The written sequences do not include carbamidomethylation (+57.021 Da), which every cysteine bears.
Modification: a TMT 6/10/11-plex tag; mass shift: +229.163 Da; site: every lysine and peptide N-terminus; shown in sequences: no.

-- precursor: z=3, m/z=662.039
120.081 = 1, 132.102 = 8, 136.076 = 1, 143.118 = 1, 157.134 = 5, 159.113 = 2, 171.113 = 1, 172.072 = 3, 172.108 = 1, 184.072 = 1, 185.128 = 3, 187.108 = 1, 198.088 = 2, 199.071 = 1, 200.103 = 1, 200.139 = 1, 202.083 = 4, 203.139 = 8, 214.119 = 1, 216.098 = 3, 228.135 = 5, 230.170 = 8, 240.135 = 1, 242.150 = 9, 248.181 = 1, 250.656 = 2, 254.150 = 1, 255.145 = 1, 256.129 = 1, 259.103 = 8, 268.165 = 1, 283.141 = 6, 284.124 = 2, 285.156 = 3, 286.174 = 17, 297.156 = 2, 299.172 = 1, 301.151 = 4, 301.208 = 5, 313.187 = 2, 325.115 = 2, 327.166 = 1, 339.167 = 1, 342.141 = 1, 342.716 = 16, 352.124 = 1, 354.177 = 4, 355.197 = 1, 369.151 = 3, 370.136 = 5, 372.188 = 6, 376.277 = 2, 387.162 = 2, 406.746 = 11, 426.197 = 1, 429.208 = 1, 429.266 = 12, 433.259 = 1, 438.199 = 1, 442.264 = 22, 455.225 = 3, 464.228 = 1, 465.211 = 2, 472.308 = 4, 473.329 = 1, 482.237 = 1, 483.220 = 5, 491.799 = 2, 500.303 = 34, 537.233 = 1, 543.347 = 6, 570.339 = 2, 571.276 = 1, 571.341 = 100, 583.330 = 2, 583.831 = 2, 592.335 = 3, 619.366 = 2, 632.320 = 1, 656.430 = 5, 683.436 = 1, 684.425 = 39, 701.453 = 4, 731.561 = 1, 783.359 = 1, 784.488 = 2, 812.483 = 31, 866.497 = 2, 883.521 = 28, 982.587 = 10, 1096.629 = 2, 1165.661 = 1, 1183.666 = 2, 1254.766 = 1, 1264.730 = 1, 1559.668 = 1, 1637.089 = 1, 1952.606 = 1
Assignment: AQAALQAVNSVQSGNLAL [99%]
Calculated mass: 1983.0952 Da; Bond coverage: 12 of 17; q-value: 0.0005; Protein: Polypyrimidine tract-binding protein 1 (PTBP1, P26599); Location: 147-164; Organism: Homo sapiens; Order not fixed by the main ion series: V11-L16
Peaks accounted for: 132.102 = y1+; 143.118 = AV-CO internal; 159.113 = SV-CO internal; 171.113 = AV internal; 172.072 = GN internal; 172.108 = QA-CO internal; 184.072 = NS-H2O internal; 185.128 = y2-H2O+; 187.108 = SV internal; 198.088 = QS-H2O internal; 200.103 = QA internal; 200.139 = VQ-CO internal; 202.083 = NS internal; 203.139 = y2+; 214.119 = VN internal; 216.098 = QS internal; 228.135 = VQ internal; 230.170 = intact tag; 242.150 = LQ internal; 259.103 = SGN internal; 283.141 = VNS-H2O internal; 285.156 = AVN internal; 299.172 = QAV internal; 301.151 = VNS internal; 301.208 = b1+; 313.187 = ALQ internal; 372.188 = AVNS internal; 387.162 = QSGN internal; 429.208 = NSVQ internal; 429.266 = b2+; 472.308 = a3+; 500.303 = b3+; 543.347 = a4+; 571.341 = b4+; 656.430 = a5+; 684.425 = b5+; 784.488 = a6+; 812.483 = b6+; 866.497 = b7-NH3+; 883.521 = b7+; 982.587 = b8+; 1096.629 = b9+; 1165.661 = b10-H2O+; 1183.666 = b10+; 1264.730 = b11-H2O+

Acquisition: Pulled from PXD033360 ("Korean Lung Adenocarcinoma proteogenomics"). Source organism: Homo sapiens. The sample was digested using trypsin. MS2 spectra: HCD, acquired on Q Exactive.